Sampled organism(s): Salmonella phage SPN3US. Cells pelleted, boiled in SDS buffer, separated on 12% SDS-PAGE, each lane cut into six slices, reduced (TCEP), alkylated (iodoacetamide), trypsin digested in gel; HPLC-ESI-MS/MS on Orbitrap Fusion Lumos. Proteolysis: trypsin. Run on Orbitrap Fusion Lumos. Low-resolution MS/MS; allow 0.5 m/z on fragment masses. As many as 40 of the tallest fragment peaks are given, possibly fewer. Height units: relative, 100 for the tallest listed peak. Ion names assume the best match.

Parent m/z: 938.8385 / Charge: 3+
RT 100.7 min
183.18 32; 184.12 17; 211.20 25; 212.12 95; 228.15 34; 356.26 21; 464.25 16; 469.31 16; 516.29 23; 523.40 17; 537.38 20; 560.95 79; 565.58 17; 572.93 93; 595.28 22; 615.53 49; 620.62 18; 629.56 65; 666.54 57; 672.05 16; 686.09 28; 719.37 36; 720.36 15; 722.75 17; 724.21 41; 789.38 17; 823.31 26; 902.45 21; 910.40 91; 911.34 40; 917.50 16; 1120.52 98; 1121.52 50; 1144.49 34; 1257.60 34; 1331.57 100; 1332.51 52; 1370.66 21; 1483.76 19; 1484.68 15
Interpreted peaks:
  464.25 y4
  595.28 y5
  724.21 y6
  823.31 y7
  910.40 y8
  1120.52 y10
  560.95 y10++
  1331.57 y12
  666.54 y12++
  722.75 y13++
  228.15 b2
  356.26 b3
  469.31 b4
  719.37 b6
  537.38 b10++
  1144.49 b11
  572.93 b11++
  1257.60 b12
  629.56 b12++
  1370.66 b13
  686.09 b13++
  1483.76 b14
  720.36 b6 isotope
  911.34 y8 isotope
  1121.52 y10 isotope
  1332.51 y12 isotope
  1484.68 b14 isotope
Possible identities: {"VQQLIHPGAEALLLPNPISVEMSAMR": "99%"}
Modified residues: none | Molecular formula: C124H208N34O36S2 | Theoretical neutral mass: 2813.4932 Da | Cleavages seen: 15 of 25 | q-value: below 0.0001 | Order taken from the database: V1-Q2, I5-H6, P7-E10, P15-N16, P17-I18, S23-R26